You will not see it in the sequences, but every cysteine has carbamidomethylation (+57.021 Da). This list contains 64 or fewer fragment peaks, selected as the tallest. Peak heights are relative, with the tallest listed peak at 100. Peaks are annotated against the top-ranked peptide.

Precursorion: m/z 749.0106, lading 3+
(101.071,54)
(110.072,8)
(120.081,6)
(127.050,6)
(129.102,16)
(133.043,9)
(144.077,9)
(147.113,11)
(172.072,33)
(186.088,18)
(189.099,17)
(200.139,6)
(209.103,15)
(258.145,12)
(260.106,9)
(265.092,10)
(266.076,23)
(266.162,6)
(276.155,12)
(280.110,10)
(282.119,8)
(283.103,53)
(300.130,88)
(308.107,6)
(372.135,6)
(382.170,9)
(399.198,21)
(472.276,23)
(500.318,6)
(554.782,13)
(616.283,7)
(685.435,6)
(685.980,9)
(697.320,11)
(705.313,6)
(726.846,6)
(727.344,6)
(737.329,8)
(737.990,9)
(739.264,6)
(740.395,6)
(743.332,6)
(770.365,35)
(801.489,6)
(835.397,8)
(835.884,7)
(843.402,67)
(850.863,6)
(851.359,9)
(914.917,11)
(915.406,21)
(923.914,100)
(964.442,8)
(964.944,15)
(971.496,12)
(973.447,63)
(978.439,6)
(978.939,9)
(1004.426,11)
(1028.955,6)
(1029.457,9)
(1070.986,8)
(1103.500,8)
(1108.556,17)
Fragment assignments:
147.11 y_1 +K
276.16 y_2 +E
472.28 y_4 +PV
843.40 y_7 +PCN
971.50 y_8 +K
1108.56 y_9 +H
554.78 y_9²⁺
726.85 y_12²⁺ +TQD
770.37 y_13²⁺ +S
923.91 y_15²⁺ +CF
973.45 y_16²⁺ +V
172.07 b_2 +NG
300.13 b_3 +Q
399.20 b_4 +V
129.10 y_1-H2O
258.15 y_2-H2O
915.41 y_15-NH3²⁺
964.44 y_16-H2O²⁺
1028.96 y_17-NH3²⁺
282.12 b_3-H2O
283.10 b_3-NH3
382.17 b_4-NH3
1004.43 b_9-H2O
144.08 a_2
743.33 precursor-NH3³⁺
186.09 int. GQ
260.11 int. VC
266.16 int. HK
280.11 int. CF-CO
308.11 int. CF
372.14 int. PCN
101.07 immonium Q
110.07 immonium H
120.08 immonium F
133.04 immonium C(cam)
727.34 y_12²⁺+i
964.94 y_16-H2O²⁺+i
1029.46 y_17-NH3²⁺+i
Possible sequences: {"NGQVCFSTQDHKPCNPVEK": 0.99}
Modified residues: only the fixed ones; Mass error: +2.1 ppm; Intensity explained: 78%; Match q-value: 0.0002; From protein: Protein phosphatase 1B (Ppm1b, P36993); Position in protein: 159-177; Stretches of unproven order: N1-G2, C5-F6, T8-D10, P13-N15, P16-V17

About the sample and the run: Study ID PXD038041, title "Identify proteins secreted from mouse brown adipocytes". Material from Mus musculus was analysed. Experimental condition: strain: immortalized brown preadipocytes; material: conditioned medium of differentiated brown adipocytes; medium: serum-free medium, 24 h; extract: 3-kDa concentrated secreted proteins, in-gel tryptic digest. Proteins were cut into peptides with trypsin. Instrument of acquisition: Q Exactive.